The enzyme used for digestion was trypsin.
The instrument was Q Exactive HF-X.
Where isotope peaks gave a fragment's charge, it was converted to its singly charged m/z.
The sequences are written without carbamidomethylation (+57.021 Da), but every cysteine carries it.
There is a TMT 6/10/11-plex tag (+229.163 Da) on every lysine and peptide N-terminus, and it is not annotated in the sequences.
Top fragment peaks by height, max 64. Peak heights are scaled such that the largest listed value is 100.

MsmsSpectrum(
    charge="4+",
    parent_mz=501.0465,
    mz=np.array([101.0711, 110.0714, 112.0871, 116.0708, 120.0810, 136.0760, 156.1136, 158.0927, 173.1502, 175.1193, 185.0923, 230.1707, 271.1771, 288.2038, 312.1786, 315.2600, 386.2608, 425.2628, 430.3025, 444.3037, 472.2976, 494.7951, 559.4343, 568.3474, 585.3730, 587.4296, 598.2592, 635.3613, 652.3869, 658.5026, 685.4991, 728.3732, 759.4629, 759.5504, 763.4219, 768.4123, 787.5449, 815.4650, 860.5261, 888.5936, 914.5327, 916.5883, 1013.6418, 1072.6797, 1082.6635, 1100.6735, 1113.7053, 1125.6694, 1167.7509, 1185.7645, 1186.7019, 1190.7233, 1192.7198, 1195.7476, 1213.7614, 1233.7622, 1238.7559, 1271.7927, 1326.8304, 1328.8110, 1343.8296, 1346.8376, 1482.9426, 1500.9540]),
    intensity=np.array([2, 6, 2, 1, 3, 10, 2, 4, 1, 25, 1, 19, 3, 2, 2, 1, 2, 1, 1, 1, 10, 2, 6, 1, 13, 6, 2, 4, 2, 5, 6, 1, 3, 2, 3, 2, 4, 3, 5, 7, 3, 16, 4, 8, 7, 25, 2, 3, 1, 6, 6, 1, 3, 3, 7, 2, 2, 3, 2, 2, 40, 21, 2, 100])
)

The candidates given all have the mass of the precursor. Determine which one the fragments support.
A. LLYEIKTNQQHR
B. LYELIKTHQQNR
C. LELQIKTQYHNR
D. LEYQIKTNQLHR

D; LEYQIKTNQLHR.

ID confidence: 0.99
Ion assignments:
y1 +R 175.1193
y2 +H 312.1786
y3 +L 425.2628
y6 +TNQ 768.4123
y7 +K 1125.6694
y8 +I 1238.7559
b2 +LE 472.2976
b3 +Y 635.3613
b4 +Q 763.4219
b6 +IK 1233.7622
y1-17 158.0927
a1 315.2600
a2 444.3037
immonium Q 101.0711
immonium H 110.0714
immonium R-17 112.0871
immonium Y 136.0760
cleaved tag 230.1707